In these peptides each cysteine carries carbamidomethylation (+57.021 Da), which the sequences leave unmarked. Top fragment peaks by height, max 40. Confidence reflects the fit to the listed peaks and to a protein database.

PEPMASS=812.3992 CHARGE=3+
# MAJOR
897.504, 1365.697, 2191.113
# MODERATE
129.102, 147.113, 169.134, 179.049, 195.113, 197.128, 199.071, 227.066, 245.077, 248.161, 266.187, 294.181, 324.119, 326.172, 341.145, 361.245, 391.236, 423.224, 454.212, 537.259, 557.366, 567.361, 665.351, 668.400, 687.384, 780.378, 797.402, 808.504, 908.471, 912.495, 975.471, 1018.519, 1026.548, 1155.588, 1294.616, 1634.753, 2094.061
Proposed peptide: EDPPVEIEDKQEEPDQPVITK, 99%
Monoisotopic mass: 2434.1751 Da; Precursor mass error: +0.3 ppm; Share of listed intensity explained: 62%; Cleavages seen: 10 of 20; Precursor neutral mass: 2434.176 Da
Identified fragments: 147.113 is y1; 248.161 is y2; 361.245 is y3; 557.366 is y5; 897.504 is y8; 1026.548 is y9; 1155.588 is y10; 2094.061 is y18; 2191.113 is y19; 245.077 is b2; 780.378 is b7; 129.102 is y1-H2O; 668.400 is y6-NH3; 227.066 is b2-H2O; 324.119 is b3-H2O; 169.134 is int PV-CO; 195.113 is int PP; 197.128 is int PV; 294.181 is int PPV; 326.172 is int PVE; 341.145 is int PDQ; 423.224 is int PPVE; 665.351 is int PPVEIE

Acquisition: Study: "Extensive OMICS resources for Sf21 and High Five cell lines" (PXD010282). The study's record names Spodoptera frugiperda and Trichoplusia ni. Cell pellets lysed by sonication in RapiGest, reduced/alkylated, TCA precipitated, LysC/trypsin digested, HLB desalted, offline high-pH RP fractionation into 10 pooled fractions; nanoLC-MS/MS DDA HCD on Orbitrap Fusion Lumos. Conditions of this sample: strain: Sf21; material: cells; extract: tryptic peptides, high pH reversed-phase prefractionated; method: MaxQuant Andromeda peak list, HCD FTMS. Proteolysis: trypsin. Peaks come from MaxQuant's processed lists, in which most multiply charged fragments are given as 1+.